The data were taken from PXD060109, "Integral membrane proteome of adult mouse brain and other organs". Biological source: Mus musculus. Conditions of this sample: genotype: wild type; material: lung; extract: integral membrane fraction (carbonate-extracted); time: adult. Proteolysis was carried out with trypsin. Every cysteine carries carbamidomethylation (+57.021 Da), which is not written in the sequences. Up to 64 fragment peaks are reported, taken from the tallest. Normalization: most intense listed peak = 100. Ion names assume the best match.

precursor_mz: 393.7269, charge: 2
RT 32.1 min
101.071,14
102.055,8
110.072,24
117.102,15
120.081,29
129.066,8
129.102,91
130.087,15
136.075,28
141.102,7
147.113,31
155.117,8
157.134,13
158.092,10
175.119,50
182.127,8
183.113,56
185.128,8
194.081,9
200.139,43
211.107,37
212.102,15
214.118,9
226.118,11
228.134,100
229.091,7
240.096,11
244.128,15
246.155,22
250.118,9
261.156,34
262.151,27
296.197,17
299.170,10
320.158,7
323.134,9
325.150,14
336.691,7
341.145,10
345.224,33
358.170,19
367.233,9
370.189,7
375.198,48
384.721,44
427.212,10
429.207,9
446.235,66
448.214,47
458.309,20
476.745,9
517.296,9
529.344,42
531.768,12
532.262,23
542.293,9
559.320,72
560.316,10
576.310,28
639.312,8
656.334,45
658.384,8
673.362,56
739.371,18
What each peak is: 147.113 is y1 +K | 261.156 is y2 +N | 375.198 is y3 +N | 446.235 is y4 +A | 559.320 is y5 +L | 673.362 is y6 +N | 228.134 is b2 +LN | 129.102 is y1-H2O | 130.087 is y1-NH3 | 244.128 is y2-NH3 | 358.170 is y3-NH3 | 429.207 is y4-NH3 | 542.293 is y5-NH3 | 656.334 is y6-NH3 | 211.107 is b2-NH3 | 200.139 is a2 | 384.721 is precursor-H2O++ | 157.134 is int LA-CO | 185.128 is int LA | 229.091 is int NN | 299.170 is int NLA
First choice: LNLANNK [confident, 99%]
Share of listed intensity explained: 51%
Cleavages seen: 6 of 6
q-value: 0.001
Neutral mass: 785.439 Da
Residues the ladder does not order: none